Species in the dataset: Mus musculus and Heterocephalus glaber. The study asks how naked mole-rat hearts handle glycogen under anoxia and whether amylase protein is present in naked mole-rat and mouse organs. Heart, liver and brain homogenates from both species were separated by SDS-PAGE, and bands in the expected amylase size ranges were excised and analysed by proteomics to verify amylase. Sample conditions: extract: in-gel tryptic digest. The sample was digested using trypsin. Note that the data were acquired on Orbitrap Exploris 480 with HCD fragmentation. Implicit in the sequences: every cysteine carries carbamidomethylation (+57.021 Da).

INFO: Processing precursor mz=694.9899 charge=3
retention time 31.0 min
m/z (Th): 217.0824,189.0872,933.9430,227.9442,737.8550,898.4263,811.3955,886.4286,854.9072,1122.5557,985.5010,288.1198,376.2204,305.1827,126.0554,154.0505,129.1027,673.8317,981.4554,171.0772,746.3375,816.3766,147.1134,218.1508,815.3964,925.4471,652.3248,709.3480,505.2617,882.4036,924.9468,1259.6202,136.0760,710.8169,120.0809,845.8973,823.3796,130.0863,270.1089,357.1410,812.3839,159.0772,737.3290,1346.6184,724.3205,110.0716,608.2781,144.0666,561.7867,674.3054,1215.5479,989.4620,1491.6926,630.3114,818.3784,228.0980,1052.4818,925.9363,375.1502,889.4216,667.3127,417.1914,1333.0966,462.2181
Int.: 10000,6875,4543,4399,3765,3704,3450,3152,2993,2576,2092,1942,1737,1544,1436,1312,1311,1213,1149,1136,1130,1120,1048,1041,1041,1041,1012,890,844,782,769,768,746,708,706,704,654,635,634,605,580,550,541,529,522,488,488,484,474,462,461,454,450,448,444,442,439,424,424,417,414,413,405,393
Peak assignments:
y1: 147.1134
y2: 218.1508
y3: 305.1827
y4: 376.2204
y5: 505.2617
y6: 652.3248
y7: 815.3964
y8: 886.4286
y9: 985.5010
y10: 1122.5557
y10^2: 561.7867
y11: 1259.6202
y11^2: 630.3114
y12^2: 673.8317
y13^2: 709.3480
y14^2: 737.8550
y15^2: 811.3955
y16^2: 854.9072
y17^2: 898.4263
y18^2: 933.9430
b2: 217.0824
b3: 288.1198
b4: 375.1502
y1-18: 129.1027
y1-17: 130.0863
y16-18^2: 845.8973
y17-18^2: 889.4216
y18-18^2: 924.9468
y19-18^2: 989.4620
b3-18: 270.1089
b4-18: 357.1410
a2: 189.0872
internal-AS: 159.0772
imm. H: 110.0716
imm. F: 120.0809
imm. Y: 136.0760
y18-18^2+i: 925.4471
Putative peptide: SEASSFGASHHVAYFEASAK
Confidence: 99%
Other possibilities: none
Mods: none
Elemental formula: C92H131N25O31
Monoisotopic mass: 2081.9443 Da
Mass error: +1.7 ppm
Matched intensity: 75%
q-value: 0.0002
Protein: Ras-related protein R-Ras (Rras, G5B8P9)
Residues: 155-174
Measured neutral mass: 2081.948 Da